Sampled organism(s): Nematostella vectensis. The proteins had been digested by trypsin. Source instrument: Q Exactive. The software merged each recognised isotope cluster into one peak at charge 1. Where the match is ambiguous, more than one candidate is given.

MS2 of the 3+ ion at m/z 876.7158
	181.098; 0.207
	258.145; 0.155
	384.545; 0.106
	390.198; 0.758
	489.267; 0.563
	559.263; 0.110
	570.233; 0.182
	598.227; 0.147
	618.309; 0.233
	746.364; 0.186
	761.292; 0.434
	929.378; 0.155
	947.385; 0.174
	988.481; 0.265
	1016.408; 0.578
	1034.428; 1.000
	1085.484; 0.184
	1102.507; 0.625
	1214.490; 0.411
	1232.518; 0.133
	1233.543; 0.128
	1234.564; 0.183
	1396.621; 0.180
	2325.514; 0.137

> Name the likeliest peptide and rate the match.
AMEEHYSVSPTYMNNQQEVNEK (confidence 99%)

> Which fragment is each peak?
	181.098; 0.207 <unknown>
	258.145; 0.155 <y(2)-H2O+>
	384.545; 0.106 <unknown>
	390.198; 0.758 <y(3)+>
	489.267; 0.563 <y(4)+>
	559.263; 0.110 <unknown>
	570.233; 0.182 <a(5)+>
	598.227; 0.147 <b(5)+>
	618.309; 0.233 <y(5)+>
	746.364; 0.186 <y(6)+>
	761.292; 0.434 <b(6)+>
	929.378; 0.155 <b(8)-H2O+>
	947.385; 0.174 <b(8)+>
	988.481; 0.265 <y(8)+>
	1016.408; 0.578 <b(9)-H2O+>
	1034.428; 1.000 <b(9)+>
	1085.484; 0.184 <y(9)-NH3+>
	1102.507; 0.625 <y(9)+>
	1214.490; 0.411 <unknown>
	1232.518; 0.133 <b(11)+>
	1233.543; 0.128 <y(10)+>
	1234.564; 0.183 <unknown>
	1396.621; 0.180 <y(11)+>
	2325.514; 0.137 <unknown>

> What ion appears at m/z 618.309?
m/z 618.309 represents y(5)+, namely the last 5 residues (EVNEK), charge 1+.